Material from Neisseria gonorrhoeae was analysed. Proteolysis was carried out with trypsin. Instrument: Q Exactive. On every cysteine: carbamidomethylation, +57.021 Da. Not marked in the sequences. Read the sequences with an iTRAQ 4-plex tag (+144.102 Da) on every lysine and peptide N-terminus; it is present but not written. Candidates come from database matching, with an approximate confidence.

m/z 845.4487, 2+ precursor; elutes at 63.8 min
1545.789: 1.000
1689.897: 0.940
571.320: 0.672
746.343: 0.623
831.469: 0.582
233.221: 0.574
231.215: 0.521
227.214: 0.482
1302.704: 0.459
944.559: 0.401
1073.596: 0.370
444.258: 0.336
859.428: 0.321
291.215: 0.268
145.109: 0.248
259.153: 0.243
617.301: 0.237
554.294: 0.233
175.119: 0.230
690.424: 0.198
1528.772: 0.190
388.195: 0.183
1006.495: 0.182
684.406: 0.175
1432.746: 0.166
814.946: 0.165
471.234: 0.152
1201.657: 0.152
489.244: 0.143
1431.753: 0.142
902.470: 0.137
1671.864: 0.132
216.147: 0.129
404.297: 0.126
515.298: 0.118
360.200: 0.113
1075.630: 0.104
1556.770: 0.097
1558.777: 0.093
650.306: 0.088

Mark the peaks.
mz,ion
145.109,cleaved tag
175.119,y1
259.153,b1
360.200,a2
388.195,b2
471.234,b3-H2O
489.244,b3
554.294,y5-NH3
571.320,y5
617.301,b4
684.406,y6
746.343,b5
831.469,y7
859.428,b6
944.559,y8
1006.495,b7
1073.596,y9
1201.657,y10
1302.704,y11
1431.753,y12
1432.746,y12 isotope
1689.897,precursor

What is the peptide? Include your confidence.
#1 NETQEIFIPVAER (99%)

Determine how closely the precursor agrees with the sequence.
Computed m/z 845.4500, giving -1.6 ppm error.